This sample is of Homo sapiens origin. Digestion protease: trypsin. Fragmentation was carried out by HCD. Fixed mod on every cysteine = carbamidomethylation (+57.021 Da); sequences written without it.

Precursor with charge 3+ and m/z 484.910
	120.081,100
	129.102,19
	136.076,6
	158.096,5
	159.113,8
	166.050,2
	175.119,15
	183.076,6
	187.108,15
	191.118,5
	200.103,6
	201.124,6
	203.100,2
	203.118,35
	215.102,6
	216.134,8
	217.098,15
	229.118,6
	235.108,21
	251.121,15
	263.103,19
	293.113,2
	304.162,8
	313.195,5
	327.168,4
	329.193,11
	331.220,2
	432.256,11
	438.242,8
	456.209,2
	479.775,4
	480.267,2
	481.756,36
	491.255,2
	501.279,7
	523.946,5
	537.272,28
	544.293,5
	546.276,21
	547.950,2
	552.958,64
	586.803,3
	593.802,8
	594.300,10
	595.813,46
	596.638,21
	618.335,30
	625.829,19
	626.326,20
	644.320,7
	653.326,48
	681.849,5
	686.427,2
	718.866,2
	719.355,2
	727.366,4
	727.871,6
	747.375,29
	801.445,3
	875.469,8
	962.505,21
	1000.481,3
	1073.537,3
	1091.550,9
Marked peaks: 175.119 -> y1 +R | 304.162 -> y2 +E | 432.256 -> y3 +K | 618.335 -> y4 +W | 747.375 -> y5 +E | 875.469 -> y6 +K | 438.242 -> y6^2+ | 962.505 -> y7 +S | 481.756 -> y7^2+ | 1091.550 -> y8 +E | 546.276 -> y8^2+ | 595.813 -> y9^2+ +V | 653.326 -> y10^2+ +D | 263.103 -> b2 +FD | 1073.537 -> y8-18 | 537.272 -> y8-18^2+ | 586.803 -> y9-18^2+ | 644.320 -> y10-18^2+ | 235.108 -> a2 | 187.108 -> DV-28 internal | 201.124 -> VE-28 internal | 215.102 -> DV internal | 216.134 -> SK internal | 229.118 -> VE internal | 120.081 -> imm. F
First choice: FDVESKEWKER
Match confidence: 99%
PTMs: none; Calculated monoisotopic mass: 1451.7045 Da; Share of listed intensity explained: 60%; Neutral mass: 1451.708 Da; Residues the ladder does not order: none